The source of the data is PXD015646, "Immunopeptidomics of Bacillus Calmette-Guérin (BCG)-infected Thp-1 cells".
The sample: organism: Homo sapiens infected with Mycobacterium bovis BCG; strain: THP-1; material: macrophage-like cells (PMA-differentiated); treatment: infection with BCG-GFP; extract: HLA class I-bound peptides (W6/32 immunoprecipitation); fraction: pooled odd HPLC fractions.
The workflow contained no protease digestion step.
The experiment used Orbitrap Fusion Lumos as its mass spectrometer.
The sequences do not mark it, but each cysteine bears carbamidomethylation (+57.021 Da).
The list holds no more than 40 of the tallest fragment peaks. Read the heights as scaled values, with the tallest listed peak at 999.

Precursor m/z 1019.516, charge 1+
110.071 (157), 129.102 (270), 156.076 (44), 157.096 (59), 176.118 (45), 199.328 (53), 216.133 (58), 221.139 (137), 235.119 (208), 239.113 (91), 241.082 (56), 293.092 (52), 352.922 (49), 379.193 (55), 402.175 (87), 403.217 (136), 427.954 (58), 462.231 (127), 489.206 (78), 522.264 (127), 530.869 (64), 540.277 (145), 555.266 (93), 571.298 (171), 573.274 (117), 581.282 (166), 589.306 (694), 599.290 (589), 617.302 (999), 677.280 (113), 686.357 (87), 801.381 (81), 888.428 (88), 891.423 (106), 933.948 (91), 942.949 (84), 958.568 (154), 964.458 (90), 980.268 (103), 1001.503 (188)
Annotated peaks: 403.217 y4, 540.277 y5 +H, 891.423 y8 +SYT, 216.133 b2 +KS, 379.193 b3 +Y, 617.302 b5 +TH, 801.381 b7 +PS, 888.428 b8 +S, 522.264 y5-H2O, 462.231 b4-H2O, 599.290 b5-H2O, 589.306 a5, 1001.503 precursor-H2O, 235.119 internal HP, 239.113 internal TH, 402.175 internal YTH, 489.206 internal SYTH, 110.071 immonium H
ID: KSYTHPSSL 0.99
Monoisotopic mass: 1018.5084 Da
Explained intensity: 65%
Backbone bonds with an ion: 7 of 8
Precursor neutral mass: 1018.509 Da
Stretches of unproven order: P6-S7